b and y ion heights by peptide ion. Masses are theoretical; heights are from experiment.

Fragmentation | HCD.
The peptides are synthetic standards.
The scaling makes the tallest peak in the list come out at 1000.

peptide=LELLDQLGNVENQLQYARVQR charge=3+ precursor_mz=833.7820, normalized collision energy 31
175.119 62 y1
243.134 649 b2
303.178 10 y2
356.218 317 b3
396.727 13 y6++
402.246 9 y3
460.757 15 y7++
469.302 29 b4
581.328 13 y9++
584.329 25 b5
638.349 100 y10++
702.871 107 y11++
712.388 36 b6
752.405 71 y12++
809.426 106 y13++
825.472 32 b7
837.937 1000 y14++
894.479 415 y15++
958.508 393 y16++
1016.022 745 y17++
1072.564 350 y18++
1129.106 213 y19++
1193.627 48 y20++

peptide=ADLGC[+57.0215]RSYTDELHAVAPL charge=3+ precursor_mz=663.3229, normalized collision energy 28
132.102 15 y1
187.071 44 b2
229.155 1000 y2
300.155 9 b3
300.192 98 y3
462.206 10 b8++
470.297 16 y5
533.282 7 y10++
607.356 9 y6
634.764 22 b11++
673.309 11 b6
691.306 15 b12++
736.381 22 y13++
759.836 458 b13++
760.341 440 b7
795.354 679 b14++
844.888 544 b15++
849.483 9 y8
880.407 730 b16++
901.449 19 y16++
923.404 22 b8
964.510 7 y9
1024.452 7 b9
1139.479 31 b10
1268.521 42 b11
1381.605 109 b12

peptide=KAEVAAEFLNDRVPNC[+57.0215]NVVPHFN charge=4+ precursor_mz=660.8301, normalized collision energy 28
133.061 52 y1
200.139 23 b2
257.624 15 y4++
280.129 61 y2
285.666 18 b6++
307.158 26 y5++
329.182 24 b3
350.187 35 b7++
417.188 190 y3
423.721 53 b8++
428.250 56 b4
480.263 25 b9++
493.729 49 y8++
499.287 119 b5
514.241 1000 y4
537.285 10 b10++
570.325 174 b6
594.798 12 b11++
598.962 10 y15+++
599.277 64 y10++
605.633 92 b16+++
613.309 440 y5
672.849 217 b12++
676.670 126 b18+++
699.367 579 b7
712.378 142 y6
722.383 613 b13++
726.862 53 y12++
770.910 14 b14++
784.375 118 y13++
826.421 96 y7
827.931 284 b15++
838.073 18 y22+++
841.397 487 y14++
846.436 562 b8
897.939 128 y15++
907.946 103 b16++
959.520 55 b9
964.968 229 b17++
971.473 47 y16++
986.451 32 y8
1014.502 92 b18++
1197.547 14 y10

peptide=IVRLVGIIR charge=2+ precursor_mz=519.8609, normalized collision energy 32
175.119 1000 y1
213.160 173 b2
288.203 60 y2
369.261 238 b3
376.263 27 b7++
401.287 28 y3
413.785 151 y7++
458.309 262 y4
463.319 115 y8++
482.345 35 b4
557.377 303 y5
581.413 89 b5
638.435 205 b6
670.461 488 y6
751.519 705 b7
864.603 519 b8

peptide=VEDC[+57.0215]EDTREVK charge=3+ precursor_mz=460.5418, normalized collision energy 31
147.113 230 y1
229.118 219 b2
246.181 239 y2
316.690 190 y5++
374.203 27 y6++
438.725 33 y7++
518.740 402 y8++
576.253 1000 y9++
632.373 130 y5
640.775 835 y10++
747.400 121 y6
876.442 117 y7
1005.394 79 b8
1036.473 36 y8
1134.437 53 b9

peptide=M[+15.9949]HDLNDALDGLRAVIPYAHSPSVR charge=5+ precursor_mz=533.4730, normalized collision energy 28
175.119 20 y1
285.102 50 b2
314.131 45 b5++
338.510 32 y9+++
341.685 121 y6++
371.645 240 b6++
377.204 42 y7++
400.129 61 b3
407.163 57 b7++
458.272 115 y4
507.262 313 y9++
513.213 84 b4
541.642 274 y15+++
545.304 148 y5
563.804 33 y10++
579.985 849 y16+++
617.679 1000 y17+++
627.255 74 b5
641.358 224 y18+++
679.701 127 y19+++
682.363 111 y6
742.282 271 b6
753.400 65 y7
769.375 43 b14++
813.320 182 b7
916.464 28 y8
1013.516 49 y9

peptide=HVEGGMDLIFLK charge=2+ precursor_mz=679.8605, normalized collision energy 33
147.113 304 y1
237.135 1000 b2
260.197 303 y2
363.647 32 b7++
366.177 96 b3
407.265 506 y3
420.189 99 b8++
476.731 80 b9++
480.220 36 b5
520.349 144 y4
611.261 37 b6
633.433 150 y5
726.288 419 b7
748.460 38 y6
839.372 636 b8
936.522 31 y8
952.456 556 b9
993.544 190 y9
1099.524 274 b10
1122.586 730 y10
1212.608 62 b11
1221.655 244 y11

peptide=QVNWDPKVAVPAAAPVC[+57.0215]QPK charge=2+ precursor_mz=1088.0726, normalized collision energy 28
228.134 56 b2
244.166 246 y2
342.177 65 b3
372.224 43 y3
528.257 57 b4
532.255 134 y4
643.283 413 b5
728.376 312 y6
766.935 527 y15++
799.413 38 y7
941.487 58 y9
967.500 149 b8
974.509 56 y18++
1038.537 1000 b9
1038.540 1000 y10
1137.605 415 b10
1137.609 415 y11
1208.646 246 y12
1307.714 42 y13
1447.769 64 b14
1532.862 322 y15

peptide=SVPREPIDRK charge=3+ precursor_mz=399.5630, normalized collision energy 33
147.113 16 y1
152.111 13 y2++
187.108 80 b2
209.624 1 y3++
303.214 96 y2
314.692 12 y5++
418.241 62 y3
440.262 6 b4
457.264 27 y7++
505.791 1000 y8++
531.325 21 y4
555.325 8 y9++
569.304 8 b5
628.378 74 y5
666.357 3 b6
757.420 36 y6

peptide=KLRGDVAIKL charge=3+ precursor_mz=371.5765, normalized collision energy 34
132.102 931 y1
222.663 17 y4++
242.186 226 b2
260.197 922 y2
285.672 271 b5++
335.206 126 b6++
370.724 423 b7++
373.281 100 y3
398.287 32 b3
427.266 86 b8++
436.272 223 y8++
444.318 115 y4
455.309 23 b4
491.314 12 b9++
492.814 192 y9++
543.386 32 y5
570.336 300 b5
669.404 218 b6
740.441 1000 b7
853.525 215 b8
871.536 23 y8

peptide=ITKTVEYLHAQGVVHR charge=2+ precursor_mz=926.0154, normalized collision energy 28
175.119 277 y1
215.139 33 b2
312.178 132 y2
343.234 94 b3
411.246 179 y3
444.282 166 b4
452.249 26 y8++
543.350 112 b5
567.336 201 y5
654.844 48 y11++
672.393 156 b6
695.395 223 y6
704.378 95 y12++
754.902 380 y13++
766.432 508 y7
818.950 442 y14++
835.456 139 b7
869.473 282 y15++
903.491 1000 y8
948.540 212 b8
1016.575 469 y9
1085.599 235 b9
1156.636 125 b10
1179.638 479 y10
1284.695 98 b11
1308.681 490 y11
1407.749 211 y12
1440.785 86 b13
1508.797 161 y13
1676.912 57 b15

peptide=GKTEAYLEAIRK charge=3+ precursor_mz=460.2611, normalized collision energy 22
147.113 30 y1
186.124 345 b2
208.653 6 y3++
244.171 107 y4++
287.171 24 b3
303.214 28 y2
308.692 89 y5++
325.661 25 b6++
365.235 113 y6++
382.203 44 b7++
416.214 18 b4
416.298 92 y3
446.724 22 b8++
446.766 27 y7++
482.285 88 y8++
487.251 57 b5
487.335 240 y4
546.806 113 y9++
597.330 1000 y10++
616.378 257 y5
616.835 48 b11++
650.314 178 b6
661.377 2 y11++
729.462 52 y6
763.398 56 b7
963.562 16 y8

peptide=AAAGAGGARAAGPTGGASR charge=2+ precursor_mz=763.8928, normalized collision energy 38
143.081 586 b2
175.119 739 y1
214.119 205 b3
271.140 575 b4
333.188 77 y3
342.177 149 b5
342.183 149 b9++
390.210 81 y4
447.231 167 y5
456.220 142 b7
527.257 77 b8
593.308 97 y14++
628.826 98 y15++
645.331 301 y7
657.337 129 y16++
683.358 266 b9
692.856 172 y17++
702.353 781 y8
754.395 115 b10
773.390 663 y9
825.433 157 b11
844.427 1000 y10
882.454 269 b12
1080.554 148 b14
1137.576 164 b15
1194.597 145 b16
1265.635 140 b17
1352.667 198 b18

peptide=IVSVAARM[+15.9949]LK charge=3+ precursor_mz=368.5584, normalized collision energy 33
147.113 256 y1
213.160 118 b2
260.197 78 y2
300.192 17 b3
317.689 23 y5++
353.207 252 y6++
402.742 237 y7++
407.232 46 y3
446.258 504 y8++
495.792 180 y9++
563.333 60 y4
634.370 231 y5
705.408 1000 y6
804.476 141 y7
891.508 220 y8